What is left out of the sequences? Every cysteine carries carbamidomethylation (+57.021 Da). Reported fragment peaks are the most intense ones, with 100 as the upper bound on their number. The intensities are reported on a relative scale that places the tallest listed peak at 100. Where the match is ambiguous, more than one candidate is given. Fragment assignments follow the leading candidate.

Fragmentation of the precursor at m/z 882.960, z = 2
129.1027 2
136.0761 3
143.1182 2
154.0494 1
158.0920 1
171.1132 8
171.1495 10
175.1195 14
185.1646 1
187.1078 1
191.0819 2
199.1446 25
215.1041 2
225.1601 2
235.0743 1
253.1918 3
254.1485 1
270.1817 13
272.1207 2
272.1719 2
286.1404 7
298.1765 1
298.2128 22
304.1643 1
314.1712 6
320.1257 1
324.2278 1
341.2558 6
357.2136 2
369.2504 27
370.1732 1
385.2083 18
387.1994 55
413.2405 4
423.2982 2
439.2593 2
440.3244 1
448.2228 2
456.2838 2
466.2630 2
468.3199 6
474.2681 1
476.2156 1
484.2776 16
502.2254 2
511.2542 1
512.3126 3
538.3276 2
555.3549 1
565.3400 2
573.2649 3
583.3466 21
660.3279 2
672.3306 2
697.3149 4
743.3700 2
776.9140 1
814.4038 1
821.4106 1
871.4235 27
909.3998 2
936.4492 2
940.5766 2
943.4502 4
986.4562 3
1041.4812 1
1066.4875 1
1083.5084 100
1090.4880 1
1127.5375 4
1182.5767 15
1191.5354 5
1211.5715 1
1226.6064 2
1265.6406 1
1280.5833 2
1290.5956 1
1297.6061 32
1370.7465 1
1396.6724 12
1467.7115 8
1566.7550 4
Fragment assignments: 1083.51 is y11, 387.20 is y3, 1297.61 is y13, 871.42 is y9, 369.25 is b4, 199.14 is b2, 298.21 is b3, 583.35 is b6, 385.21 is int. VAVD, 1182.58 is y12, 175.12 is y1, 270.18 is int. VVA, 1396.67 is y14, 171.15 is a2, 1467.71 is y15, 171.11 is int. VA, 286.14 is int. AVD, 341.26 is a4, 314.17 is int. VDV, 468.32 is b5, 573.26 is y5, 986.46 is y10, 143.12 is int. VA-CO, 743.37 is y7, 502.23 is y4, 672.33 is y6, 565.34 is b6-H2O, 215.10 is int. VD, 1280.58 is y13-NH3, 440.32 is a5, 511.25 is int. PDGAAV, 187.11 is int. VD-CO, 814.40 is y8, 1066.49 is y11-NH3, 555.35 is a6, 158.09 is y1-NH3, 370.17 is y3-NH3
Top candidate: VVVAVDVPDGAAVADPDR [99%]
Molecular formula: C76H125N21O27
Calculated mass: 1763.9054 Da
Species: Streptomyces rimosus
Stretches of unproven order: P16-D17

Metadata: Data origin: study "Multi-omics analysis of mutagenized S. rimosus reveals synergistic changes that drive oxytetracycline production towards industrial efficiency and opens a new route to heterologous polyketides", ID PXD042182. This one is from Streptomyces rimosus subsp. rimosus. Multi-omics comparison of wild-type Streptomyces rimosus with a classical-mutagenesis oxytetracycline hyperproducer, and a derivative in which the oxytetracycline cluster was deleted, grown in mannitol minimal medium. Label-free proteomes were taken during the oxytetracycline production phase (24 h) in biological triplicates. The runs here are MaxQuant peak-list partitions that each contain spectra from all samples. Sample details: material: cells. Protease used: trypsin. The experiment used Q Exactive HF as its mass spectrometer. Fragments with a clear isotope pattern were recalculated as singly charged ions.